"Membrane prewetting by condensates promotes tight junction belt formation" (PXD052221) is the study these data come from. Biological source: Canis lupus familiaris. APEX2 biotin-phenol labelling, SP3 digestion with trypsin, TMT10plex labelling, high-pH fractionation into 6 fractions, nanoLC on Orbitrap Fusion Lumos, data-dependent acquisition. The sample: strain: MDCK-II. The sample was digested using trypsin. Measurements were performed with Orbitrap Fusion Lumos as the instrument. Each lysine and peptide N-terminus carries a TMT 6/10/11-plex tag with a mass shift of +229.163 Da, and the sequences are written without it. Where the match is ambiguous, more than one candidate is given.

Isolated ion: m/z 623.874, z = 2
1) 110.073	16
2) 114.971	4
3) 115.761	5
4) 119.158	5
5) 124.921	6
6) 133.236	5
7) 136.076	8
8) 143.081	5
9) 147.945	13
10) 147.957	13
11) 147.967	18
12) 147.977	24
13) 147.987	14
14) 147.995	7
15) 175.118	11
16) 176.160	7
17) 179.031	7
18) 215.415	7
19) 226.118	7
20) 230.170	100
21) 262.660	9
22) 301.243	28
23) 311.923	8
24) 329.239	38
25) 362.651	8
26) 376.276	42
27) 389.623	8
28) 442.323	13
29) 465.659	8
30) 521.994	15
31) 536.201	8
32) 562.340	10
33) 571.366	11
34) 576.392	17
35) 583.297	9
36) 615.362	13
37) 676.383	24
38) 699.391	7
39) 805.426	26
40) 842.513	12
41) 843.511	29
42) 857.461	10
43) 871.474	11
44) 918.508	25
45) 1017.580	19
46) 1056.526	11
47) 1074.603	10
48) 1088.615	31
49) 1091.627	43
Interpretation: VIENGEK (prob. 0.90)
Formula: C49[13C]8H97N11[15N]2O17 | Theoretical neutral mass: 1245.7334 Da | Intensity explained: 43% | Cleavages seen: 5 of 6 | Neutral mass: 1245.733 Da | Residues the ladder does not order: G5-E6
Peak labels: cleaved tag 230.170, a1 301.243, b1 329.239, y1 376.276, b2 442.323, y3 562.340, b3 571.366, precursor-NH3 2+ 615.362, y4 676.383, y5 805.426, b6 871.474, y6 918.508